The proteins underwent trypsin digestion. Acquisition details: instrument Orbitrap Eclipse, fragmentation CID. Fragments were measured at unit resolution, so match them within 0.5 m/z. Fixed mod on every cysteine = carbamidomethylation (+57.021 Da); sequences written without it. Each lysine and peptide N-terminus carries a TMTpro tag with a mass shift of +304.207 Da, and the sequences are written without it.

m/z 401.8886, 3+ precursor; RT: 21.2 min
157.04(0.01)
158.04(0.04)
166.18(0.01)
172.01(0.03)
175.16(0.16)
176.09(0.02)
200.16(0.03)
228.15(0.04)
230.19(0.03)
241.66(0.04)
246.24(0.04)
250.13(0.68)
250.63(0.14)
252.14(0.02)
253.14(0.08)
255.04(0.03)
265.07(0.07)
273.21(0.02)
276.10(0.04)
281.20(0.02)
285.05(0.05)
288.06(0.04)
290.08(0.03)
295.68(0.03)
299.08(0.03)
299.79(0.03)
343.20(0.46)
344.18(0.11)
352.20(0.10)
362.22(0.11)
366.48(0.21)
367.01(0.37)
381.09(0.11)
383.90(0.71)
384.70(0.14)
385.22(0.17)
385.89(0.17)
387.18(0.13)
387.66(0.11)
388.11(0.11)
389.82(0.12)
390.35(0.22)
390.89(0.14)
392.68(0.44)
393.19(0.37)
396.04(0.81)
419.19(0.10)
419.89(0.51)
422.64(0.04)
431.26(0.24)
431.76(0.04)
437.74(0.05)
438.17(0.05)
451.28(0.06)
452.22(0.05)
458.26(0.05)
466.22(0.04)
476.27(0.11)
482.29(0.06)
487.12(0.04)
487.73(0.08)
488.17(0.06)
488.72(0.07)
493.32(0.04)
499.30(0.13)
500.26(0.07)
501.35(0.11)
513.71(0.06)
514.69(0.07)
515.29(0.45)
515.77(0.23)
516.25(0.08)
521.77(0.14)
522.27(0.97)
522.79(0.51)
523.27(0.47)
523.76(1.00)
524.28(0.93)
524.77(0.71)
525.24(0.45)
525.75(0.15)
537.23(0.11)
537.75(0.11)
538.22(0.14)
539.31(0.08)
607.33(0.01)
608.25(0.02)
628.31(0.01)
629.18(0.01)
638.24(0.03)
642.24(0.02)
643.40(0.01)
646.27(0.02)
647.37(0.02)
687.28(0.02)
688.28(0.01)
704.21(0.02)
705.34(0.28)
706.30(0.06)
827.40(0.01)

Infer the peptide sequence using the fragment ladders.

The uncharged mass of the precursor at m/z 401.8886 (3+) is 1202.644 Da.

y ladder as read from the C-terminus, with water plus a proton (19.018) as the base:
y1 175.16: +156.14 = R
y2 246.24: +71.08 = A
y3 343.20: +96.96 = P
y4 499.30: +156.10 = R
The whole peptide (MH+) lies 704.35 above the last y ion, matching an unassigned stretch

The b ladder begins at 1.007 (a proton) and is read from the N-terminus:
b1 362.22: +361.21 = G with the terminal +304.21
b2 419.19: +56.97 = G
b3 476.27: +57.08 = G
b5 705.34: +229.07 = a gap, perhaps D + N, or Q + T

Putting the steps together: GGG<gap 229.07>RPAR. This is not a full sequence.

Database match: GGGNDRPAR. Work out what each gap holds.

- ND: calculated 229.070, observed 229.07
Total: 1202.644 Da calculated, 1202.644 Da from the precursor.

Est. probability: 99%
Annotated peaks:
175.16: y1+
228.15: y2-H2O+
246.24: y2+
250.13: y4++
343.20: y3+
362.22: b1+
393.19: y7++
396.04: prec-H2O+++
419.19: b2+
431.26: b6++
458.26: b3-H2O+
476.27: b3+
499.30: y4+
515.29: b8++
705.34: b5+
706.30: b5+ M+1